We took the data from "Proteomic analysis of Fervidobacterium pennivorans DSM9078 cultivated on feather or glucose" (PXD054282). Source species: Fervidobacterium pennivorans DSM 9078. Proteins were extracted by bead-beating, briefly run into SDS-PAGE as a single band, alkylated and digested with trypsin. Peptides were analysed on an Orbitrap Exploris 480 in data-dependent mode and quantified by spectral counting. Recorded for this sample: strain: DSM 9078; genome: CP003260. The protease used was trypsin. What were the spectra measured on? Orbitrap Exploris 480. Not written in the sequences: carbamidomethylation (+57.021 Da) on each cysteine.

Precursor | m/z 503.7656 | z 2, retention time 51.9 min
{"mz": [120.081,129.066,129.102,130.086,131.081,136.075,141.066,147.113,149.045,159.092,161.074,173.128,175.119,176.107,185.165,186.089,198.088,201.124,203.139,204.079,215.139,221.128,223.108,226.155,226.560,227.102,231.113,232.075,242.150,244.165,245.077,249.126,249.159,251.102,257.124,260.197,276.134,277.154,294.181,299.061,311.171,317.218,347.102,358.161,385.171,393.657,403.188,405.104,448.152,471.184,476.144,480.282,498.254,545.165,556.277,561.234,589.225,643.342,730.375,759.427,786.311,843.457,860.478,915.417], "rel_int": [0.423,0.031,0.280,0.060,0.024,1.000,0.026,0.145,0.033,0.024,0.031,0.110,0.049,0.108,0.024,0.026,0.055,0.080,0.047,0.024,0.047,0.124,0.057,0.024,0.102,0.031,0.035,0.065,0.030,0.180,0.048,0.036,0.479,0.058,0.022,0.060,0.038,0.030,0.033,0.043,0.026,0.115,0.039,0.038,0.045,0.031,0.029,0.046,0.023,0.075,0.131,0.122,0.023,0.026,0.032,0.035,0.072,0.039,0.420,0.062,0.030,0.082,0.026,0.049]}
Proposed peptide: YISYYGLK
P(correct): 99%
Modified residues: none | Calculated monoisotopic mass: 1005.5171 Da | Precursor error: -0.5 ppm | Cleavages seen: 7 of 7 | Protein match: Maltose/maltodextrin transport system permease protein (Ferpe_0983, H9UC50) | Position in protein: 303-310 | Organism: Fervidobacterium pennivorans | Observed mass: 1005.517 Da
Ions assigned:
ion	m/z
y1 +K	147.11
y2 +L	260.20
y3 +G	317.22
y4 +Y	480.28
y5 +Y	643.34
y6 +S	730.38
y7 +I	843.46
b2 +YI	277.15
y1-H2O	129.10
y1-NH3	130.09
a2	249.16
int. IS-CO	173.13
int. IS	201.12
int. SY-CO	223.11
int. SY	251.10
int. SYYG	471.18
immonium Y	136.08